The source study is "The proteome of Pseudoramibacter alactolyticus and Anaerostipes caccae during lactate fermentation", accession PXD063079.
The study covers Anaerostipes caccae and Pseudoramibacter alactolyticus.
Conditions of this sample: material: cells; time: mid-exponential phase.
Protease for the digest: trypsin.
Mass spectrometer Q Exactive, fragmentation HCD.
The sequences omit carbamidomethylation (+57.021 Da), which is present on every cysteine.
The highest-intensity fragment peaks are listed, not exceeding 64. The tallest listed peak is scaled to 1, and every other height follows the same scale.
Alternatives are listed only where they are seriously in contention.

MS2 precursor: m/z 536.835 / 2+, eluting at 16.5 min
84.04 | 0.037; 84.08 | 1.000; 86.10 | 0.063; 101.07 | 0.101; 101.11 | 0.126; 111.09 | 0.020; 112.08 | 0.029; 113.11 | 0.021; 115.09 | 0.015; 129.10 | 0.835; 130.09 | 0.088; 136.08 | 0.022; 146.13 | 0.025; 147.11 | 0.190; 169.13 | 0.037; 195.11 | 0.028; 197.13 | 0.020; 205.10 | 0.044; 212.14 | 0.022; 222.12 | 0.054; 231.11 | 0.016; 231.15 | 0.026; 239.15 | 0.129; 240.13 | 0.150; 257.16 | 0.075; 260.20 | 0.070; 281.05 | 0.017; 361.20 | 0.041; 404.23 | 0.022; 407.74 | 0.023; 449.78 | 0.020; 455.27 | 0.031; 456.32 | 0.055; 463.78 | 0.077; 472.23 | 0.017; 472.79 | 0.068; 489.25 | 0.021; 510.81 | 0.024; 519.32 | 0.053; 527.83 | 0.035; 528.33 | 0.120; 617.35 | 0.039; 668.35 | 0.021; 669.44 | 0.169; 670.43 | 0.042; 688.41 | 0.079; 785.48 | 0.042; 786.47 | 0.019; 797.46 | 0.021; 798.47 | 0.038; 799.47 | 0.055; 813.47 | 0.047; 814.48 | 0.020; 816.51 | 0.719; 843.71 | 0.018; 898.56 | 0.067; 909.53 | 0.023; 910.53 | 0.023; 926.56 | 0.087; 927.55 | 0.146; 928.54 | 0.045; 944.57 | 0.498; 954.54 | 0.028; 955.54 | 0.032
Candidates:
#1 KQFGRPVLK 0.99
Modified residues: none
Theoretical neutral mass: 1071.6553 Da
Explained intensity: 87%
Measured neutral mass: 1071.655 Da
Order not fixed by the main ion series: G4-R5, P6-V7
Annotated peaks:
ion	m/z
Imm-Q-NH3	84.04
Imm-K-NH3	84.08
Imm-L/I	86.10
Imm-Q	101.07
a1	101.11
y1-H2O	129.10
y1-NH3	130.09
y1	147.11
internal-PV-CO	169.13
internal-PV	197.13
internal-FG	205.10
b4-H2O++	222.12
b2-H2O	239.15
b2-NH3	240.13
b2	257.16
y2	260.20
internal-FGR	361.20
b3	404.23
b8-NH3++	455.27
y4	456.32
b8++	463.78
y8++	472.79
internal-QFGR	489.25
p-H2O++	527.83
p-NH3++	528.33
b5	617.35
y6	669.44
a7	785.48
b7	813.47
y7	816.51
a8	898.56
b8-NH3	909.53
b8-NH3 M+1	910.53
b8	926.56
y8-NH3	927.55
y8	944.57